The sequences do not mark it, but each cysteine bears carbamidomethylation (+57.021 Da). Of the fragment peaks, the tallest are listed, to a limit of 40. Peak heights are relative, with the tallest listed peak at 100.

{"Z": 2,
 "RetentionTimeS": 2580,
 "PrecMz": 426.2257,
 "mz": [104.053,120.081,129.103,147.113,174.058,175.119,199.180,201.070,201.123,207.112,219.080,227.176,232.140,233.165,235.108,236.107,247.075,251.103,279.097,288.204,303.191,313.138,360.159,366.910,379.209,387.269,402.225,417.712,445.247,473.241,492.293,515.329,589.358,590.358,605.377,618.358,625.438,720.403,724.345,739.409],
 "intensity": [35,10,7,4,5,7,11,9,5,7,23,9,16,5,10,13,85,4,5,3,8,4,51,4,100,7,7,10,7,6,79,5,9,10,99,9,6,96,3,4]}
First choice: MDLLFGR
Assignment confidence: very high
Modifications: none; Theoretical neutral mass: 850.4371 Da; Precursor mass error: -0.3 ppm; Share of listed intensity explained: 82%; Bonds covered: 6 of 6; Neutral mass: 850.437 Da; Order not shown by the fragments: none
Peaks accounted for: 175.12 y1, 232.14 y2, 379.21 y3, 492.29 y4, 605.38 y5, 303.19 y5++, 720.40 y6, 247.08 b2, 360.16 b3, 473.24 b4, 219.08 a2, 445.25 a4, 417.71 parent-NH3++, 199.18 internal-LL-CO, 227.18 internal-LL, 104.05 imm M, 120.08 imm F

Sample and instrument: The sample: run type: standard. MS/MS fragmentation: HCD. Material: synthetic peptides.